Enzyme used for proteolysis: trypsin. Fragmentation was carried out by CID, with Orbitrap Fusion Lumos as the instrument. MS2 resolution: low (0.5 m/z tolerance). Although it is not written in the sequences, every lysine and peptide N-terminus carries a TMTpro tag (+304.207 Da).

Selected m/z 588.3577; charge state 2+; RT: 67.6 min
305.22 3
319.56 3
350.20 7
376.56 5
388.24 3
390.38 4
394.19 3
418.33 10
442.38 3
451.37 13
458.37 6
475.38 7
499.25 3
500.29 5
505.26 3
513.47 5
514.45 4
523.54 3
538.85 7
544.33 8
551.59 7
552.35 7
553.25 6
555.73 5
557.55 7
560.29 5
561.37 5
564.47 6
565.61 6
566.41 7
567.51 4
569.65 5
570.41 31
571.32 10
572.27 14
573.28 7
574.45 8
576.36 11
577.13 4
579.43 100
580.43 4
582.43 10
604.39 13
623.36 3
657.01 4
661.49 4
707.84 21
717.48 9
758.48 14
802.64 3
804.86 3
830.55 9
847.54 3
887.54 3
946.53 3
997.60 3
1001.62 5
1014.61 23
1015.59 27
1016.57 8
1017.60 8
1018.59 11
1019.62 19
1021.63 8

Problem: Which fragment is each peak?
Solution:
| m/z | ion |
|---|---|
| 579.43 | prec-H2O++ |
| 572.27 | y5+ |
| 758.48 | y7+ |
| 604.39 | b3+ |
| 576.36 | a3+ |
| 418.33 | b1+ |
| 717.48 | b4+ |
| 830.55 | b5+ |
| 475.38 | b2+ |
| 573.28 | y5+ M+1 |
| 1001.62 | b7+ |
| 390.38 | a1+ |
| 887.54 | b6+ |

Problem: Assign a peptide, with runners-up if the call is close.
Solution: LGEIIGNR
Chance of being right: 98%
Lower-ranked matches: none

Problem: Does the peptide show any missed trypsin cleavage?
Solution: No.

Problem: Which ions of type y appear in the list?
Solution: y5 and y7.

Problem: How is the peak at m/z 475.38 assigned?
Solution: The peak at m/z 475.38 is assigned to b2+, which represents the first 2 residues (LG), charge 1+.

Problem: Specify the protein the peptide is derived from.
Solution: Vitellogenin-2 (Yp2, P02844), residues 228 to 235; number of other genes with the same peptide: 1.